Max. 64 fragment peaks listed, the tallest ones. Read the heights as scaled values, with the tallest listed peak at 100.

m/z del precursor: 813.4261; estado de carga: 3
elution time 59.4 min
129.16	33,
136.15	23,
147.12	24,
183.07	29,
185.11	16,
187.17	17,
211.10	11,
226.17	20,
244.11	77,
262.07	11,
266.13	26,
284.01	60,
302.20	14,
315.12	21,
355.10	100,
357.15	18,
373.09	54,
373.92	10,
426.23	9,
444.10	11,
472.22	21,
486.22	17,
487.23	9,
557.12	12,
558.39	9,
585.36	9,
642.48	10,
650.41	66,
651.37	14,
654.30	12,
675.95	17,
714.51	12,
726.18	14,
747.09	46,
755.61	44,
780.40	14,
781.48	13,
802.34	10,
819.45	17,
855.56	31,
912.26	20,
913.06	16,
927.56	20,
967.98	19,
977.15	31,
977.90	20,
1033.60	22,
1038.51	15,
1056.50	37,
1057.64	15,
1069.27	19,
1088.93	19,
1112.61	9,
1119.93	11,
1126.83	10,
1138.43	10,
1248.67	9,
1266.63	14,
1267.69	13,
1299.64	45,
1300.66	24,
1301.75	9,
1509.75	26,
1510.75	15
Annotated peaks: y1 at 147.12; y2 at 244.11; y3 at 357.15; y10++ at 558.39; y12 at 1299.64; y12++ at 650.41; y14 at 1509.75; y14++ at 755.61; y16++ at 855.56; y18++ at 977.15; y19++ at 1033.60; y20++ at 1069.27; y21++ at 1119.93; b3 at 302.20; b4 at 373.09; b4++ at 187.17; b5 at 486.22; b19++ at 977.90; y1-H2O at 129.16; y2-H2O at 226.17; y18-H2O++ at 967.98; b2-H2O at 183.07; b3-H2O at 284.01; b4-H2O at 355.10; y21+++ or y14-NH3++ at 747.09; b4 M+1 at 373.92; y12 M+1 at 1300.66; y14 M+1 at 1510.75
First choice: [Acetyl]-ASTAIENAEPIPSDCKGNLKIPK
Confidence in the match: 99%
Close rivals: n/a
Elemental formula: C105H176N28O36S
Theoretical neutral mass: 2437.2523 Da
Mass error: +1.7 ppm
Matched intensity: 63%
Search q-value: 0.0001

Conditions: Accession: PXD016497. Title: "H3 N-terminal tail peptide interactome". The sample was sourced from Xenopus laevis. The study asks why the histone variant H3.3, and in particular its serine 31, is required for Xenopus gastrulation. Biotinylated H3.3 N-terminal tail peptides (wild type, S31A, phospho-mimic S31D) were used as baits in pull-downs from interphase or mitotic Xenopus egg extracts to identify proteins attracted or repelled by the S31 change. Sample details: material: egg extract; extract: biotinylated H3.3 N-terminal tail peptide pull-down, streptavidin beads. The enzyme used for digestion was trypsin. Precursors were fragmented using HCD; instrument: Orbitrap Fusion. MS2 resolution: low (0.5 m/z tolerance).